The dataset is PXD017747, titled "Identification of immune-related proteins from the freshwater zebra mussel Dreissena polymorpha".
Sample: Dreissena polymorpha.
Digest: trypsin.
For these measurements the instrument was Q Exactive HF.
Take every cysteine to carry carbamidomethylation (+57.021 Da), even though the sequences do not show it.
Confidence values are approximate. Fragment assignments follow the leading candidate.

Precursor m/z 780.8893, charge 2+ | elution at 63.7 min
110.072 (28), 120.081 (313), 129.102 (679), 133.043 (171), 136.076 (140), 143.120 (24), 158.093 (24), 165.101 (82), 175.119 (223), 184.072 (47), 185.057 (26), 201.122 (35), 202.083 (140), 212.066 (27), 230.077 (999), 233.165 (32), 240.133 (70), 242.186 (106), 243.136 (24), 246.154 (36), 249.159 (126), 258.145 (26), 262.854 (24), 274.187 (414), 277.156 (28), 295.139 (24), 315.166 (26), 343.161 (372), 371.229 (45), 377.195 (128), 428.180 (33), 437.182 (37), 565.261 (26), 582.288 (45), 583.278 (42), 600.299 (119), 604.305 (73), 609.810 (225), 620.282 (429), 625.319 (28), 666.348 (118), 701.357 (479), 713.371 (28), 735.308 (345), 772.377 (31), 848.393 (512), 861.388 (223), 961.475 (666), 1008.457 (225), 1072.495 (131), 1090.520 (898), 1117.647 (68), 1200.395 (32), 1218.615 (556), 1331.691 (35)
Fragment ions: {"175.12": "y1", "246.15": "y2", "377.20": "y3", "620.28": "y5", "735.31": "y6", "848.39": "y7", "961.48": "y8", "1090.52": "y9", "1218.62": "y10", "609.81": "y10(2+)", "1331.69": "y11", "666.35": "y11(2+)", "230.08": "b2", "343.16": "b3", "600.30": "b5", "158.09": "y1-NH3", "212.07": "b2-H2O", "582.29": "b5-H2O", "202.08": "a2", "315.17": "a3", "772.38": "p-NH3(2+)", "240.13": "int(KE-H2O)", "242.19": "int(IK)", "258.15": "int(KE)", "371.23": "int(IKE)"}
Rank 1: NDIKELLDNEMAR
Conf.: 99%
Next best: none
Chemical formula: C64H109N19O24S
Error: +1.7 ppm
Matched intensity: 63%
Cleavages seen: 10 of 12
Source protein: C-type lectin domain-containing protein (DPMN_120868, A0A9D4GPR0)
Order not fixed by the main ion series: N1-D2, N9-E10